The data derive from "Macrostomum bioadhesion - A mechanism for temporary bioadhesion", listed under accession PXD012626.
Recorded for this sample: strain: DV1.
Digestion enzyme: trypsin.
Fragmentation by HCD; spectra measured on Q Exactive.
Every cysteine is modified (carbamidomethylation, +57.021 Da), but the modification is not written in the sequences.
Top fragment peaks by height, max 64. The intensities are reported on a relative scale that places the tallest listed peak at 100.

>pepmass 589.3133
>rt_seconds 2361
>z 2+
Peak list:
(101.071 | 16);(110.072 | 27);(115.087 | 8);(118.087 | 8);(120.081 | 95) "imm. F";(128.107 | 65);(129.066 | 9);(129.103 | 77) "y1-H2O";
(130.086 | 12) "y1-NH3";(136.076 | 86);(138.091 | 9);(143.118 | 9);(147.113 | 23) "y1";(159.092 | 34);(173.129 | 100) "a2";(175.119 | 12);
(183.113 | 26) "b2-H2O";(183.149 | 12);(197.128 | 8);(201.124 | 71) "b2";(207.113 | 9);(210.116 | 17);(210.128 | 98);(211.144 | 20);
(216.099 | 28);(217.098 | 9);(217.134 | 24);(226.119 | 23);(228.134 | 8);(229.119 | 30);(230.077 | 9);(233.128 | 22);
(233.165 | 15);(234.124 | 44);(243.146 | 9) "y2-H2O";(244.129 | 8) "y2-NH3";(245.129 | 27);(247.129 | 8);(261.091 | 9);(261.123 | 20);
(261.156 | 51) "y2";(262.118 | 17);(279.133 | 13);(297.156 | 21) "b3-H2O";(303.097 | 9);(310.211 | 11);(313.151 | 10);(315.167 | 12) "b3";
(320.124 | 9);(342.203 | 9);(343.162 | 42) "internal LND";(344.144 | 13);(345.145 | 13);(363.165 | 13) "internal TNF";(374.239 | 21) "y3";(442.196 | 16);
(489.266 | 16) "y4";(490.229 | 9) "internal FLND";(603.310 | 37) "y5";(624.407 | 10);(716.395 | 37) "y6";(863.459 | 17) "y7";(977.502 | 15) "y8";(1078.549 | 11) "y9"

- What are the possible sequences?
  1) VTNFLNDLNK (confidence 99%)

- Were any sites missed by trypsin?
  None were missed.

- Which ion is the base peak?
  m/z 173.129: a2, the first 2 residues (VT), charge 1+, minus CO.

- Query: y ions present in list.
  y1, y2, y3, y4, y5, y6, y7, y8 and y9.

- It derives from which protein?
  Spectrin beta chain (BOX15_Mlig003403g1, A0A267EED9), residues 279 to 288 (other genes whose proteins hold it: 1).